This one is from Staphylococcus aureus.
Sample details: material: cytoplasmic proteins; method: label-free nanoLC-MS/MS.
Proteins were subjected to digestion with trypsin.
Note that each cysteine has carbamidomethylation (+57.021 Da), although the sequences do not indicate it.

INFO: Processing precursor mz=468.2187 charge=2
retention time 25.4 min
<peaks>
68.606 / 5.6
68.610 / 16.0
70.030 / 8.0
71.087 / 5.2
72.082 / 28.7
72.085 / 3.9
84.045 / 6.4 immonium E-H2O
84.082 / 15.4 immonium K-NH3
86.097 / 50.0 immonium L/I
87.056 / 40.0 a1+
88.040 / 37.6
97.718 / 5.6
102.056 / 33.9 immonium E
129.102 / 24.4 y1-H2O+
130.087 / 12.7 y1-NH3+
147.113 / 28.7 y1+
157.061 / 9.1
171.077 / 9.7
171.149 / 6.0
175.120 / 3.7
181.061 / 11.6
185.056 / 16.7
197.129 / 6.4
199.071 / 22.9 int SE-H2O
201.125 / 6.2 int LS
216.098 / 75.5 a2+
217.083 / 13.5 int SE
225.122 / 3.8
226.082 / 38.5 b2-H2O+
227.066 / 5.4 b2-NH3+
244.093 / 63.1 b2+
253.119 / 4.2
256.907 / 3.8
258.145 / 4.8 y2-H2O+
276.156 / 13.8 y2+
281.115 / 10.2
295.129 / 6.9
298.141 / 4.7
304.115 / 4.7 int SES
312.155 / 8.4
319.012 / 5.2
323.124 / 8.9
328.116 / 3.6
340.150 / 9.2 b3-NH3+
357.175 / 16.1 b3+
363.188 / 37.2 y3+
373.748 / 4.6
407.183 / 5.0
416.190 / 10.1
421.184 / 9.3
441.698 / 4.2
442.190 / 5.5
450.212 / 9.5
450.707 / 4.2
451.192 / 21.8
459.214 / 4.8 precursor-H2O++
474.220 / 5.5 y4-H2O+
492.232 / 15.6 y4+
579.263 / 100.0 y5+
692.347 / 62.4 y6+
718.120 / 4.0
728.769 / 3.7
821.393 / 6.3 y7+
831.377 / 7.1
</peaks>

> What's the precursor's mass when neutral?
934.423 Da, calculated as (m/z − 1.00728) × 2.

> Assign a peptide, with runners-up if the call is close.
NELSESEK (high, 99%)

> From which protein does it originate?
ribonucleoside-diphosphate reductase (nrdF, A0A6J9VCD0), residues 211 to 218 (not unique: other genes encoding it, 4).